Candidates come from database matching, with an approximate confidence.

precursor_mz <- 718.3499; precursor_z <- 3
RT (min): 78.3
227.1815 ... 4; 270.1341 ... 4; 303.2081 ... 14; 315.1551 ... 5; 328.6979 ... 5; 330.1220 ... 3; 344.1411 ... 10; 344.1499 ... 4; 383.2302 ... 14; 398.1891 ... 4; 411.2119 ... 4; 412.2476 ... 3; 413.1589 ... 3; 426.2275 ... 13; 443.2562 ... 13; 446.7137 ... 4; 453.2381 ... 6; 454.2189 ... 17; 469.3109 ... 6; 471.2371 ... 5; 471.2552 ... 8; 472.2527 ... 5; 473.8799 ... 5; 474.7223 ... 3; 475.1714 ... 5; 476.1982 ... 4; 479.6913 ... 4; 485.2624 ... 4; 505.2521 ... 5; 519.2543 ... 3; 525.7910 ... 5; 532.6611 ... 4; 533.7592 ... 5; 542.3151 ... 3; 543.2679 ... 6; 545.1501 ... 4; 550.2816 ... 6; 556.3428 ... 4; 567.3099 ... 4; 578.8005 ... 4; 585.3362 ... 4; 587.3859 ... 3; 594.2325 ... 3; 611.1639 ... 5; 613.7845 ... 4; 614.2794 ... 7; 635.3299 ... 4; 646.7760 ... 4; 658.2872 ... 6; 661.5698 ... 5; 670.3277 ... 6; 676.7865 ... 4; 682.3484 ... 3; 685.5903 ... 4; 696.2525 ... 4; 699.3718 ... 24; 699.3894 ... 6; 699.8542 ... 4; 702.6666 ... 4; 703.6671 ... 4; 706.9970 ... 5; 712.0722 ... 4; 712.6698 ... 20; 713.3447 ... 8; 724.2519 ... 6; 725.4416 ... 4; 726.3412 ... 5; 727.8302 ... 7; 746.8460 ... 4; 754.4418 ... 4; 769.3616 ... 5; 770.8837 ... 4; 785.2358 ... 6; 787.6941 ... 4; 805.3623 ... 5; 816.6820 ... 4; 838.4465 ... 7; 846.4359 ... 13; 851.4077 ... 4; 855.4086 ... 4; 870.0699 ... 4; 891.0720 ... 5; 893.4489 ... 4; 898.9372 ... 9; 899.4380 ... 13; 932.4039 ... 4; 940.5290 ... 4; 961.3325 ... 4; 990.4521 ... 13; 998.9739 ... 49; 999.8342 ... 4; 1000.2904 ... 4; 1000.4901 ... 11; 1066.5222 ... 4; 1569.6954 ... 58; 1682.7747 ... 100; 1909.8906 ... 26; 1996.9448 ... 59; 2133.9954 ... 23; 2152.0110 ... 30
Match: GVSNLLDDIC[+57.0215]GYFPSPDKR, 99%
Modified residues: carbamidomethylation on C10; Calculated mass: 2152.0259 Da; Share of listed intensity explained: 52%; Bonds covered: 11 of 18
Assigned peaks: y2 303.2081 | LDD internal 344.1411 | a5 443.2562 | b5-H2O 453.2381 | b5-NH3 454.2189 | b5 471.2552 | y8++ 505.2521 | y9++ 533.7592 | b6-NH3 567.3099 | y10++ 613.7845 | y11++ 670.3277 | b7-NH3 682.3484 | b7 699.3718 | parent-NH3+++ 712.6698 | y12++ 727.8302 | y7 846.4359 | y17-NH3++ 990.4521 | y17++ 998.9739 | y9 1066.5222 | y13 1569.6954 | y14 1682.7747 | y16 1909.8906 | y17 1996.9448

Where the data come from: Proteolysis was carried out with trypsin.